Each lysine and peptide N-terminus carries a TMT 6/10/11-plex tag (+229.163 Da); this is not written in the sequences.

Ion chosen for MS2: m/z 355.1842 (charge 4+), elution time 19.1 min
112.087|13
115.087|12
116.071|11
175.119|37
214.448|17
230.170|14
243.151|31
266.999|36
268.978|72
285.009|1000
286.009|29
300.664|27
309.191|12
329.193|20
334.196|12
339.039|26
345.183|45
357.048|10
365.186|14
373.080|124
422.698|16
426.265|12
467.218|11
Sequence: RGMDEDRGPR
Estimated probability: 90%
Next best: none
Theoretical neutral mass: 1416.7095 Da | Precursor error: -1.3 ppm | Explained intensity: 15% | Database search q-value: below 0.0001 | From protein: Eukaryotic translation initiation factor 3 subunit A (EIF3A, A0A9L0TM71) | Location: 1040-1049 | Taxon: Equus caballus | Observed mass: 1416.708 Da | Order not shown by the fragments: R1-M3, G8-P9
Ion assignments:
b4++	345.183
y1	175.119
y4++	243.151
y5++	300.664
y3	329.193
y7++	422.698
y6++	365.186
whole tag	230.170
R-NH3 immonium	112.087
b2-NH3	426.265
b6++	467.218

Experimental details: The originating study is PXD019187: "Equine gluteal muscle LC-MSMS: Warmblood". Sample from Equus caballus. Recorded for this sample: strain: Warmblood; material: gluteus medius muscle; mixed groups: myofibrillar myopathy and control horses in one TMT10 set; extract: RIPA buffer protein extract, tryptic peptides. The protease used was trypsin. MS/MS acquired on Q Exactive HF.